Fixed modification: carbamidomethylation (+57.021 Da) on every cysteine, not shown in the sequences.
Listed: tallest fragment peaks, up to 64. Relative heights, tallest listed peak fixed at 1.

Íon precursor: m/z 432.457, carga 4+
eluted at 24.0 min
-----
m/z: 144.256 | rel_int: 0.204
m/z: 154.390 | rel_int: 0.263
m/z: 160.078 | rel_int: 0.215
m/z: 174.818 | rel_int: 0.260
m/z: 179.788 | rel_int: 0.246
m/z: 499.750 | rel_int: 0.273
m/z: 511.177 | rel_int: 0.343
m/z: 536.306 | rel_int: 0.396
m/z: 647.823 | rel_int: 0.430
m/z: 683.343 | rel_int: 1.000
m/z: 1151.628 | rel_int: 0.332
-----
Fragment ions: y10++ (647.82); y11++ (683.34)
Best match: MTEADSDEKRLEFR
Est. probability: 0.60
Alternative assignments: anything else (0.40)

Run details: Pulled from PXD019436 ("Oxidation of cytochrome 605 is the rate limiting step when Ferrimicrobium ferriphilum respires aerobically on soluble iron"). The sample derives from Ferrimicrobium acidiphilum DSM 19497. Recorded for this sample: strain: DSM 19497; material: cells. The digest was prepared with trypsin. Run on Orbitrap Fusion, fragmented with HCD.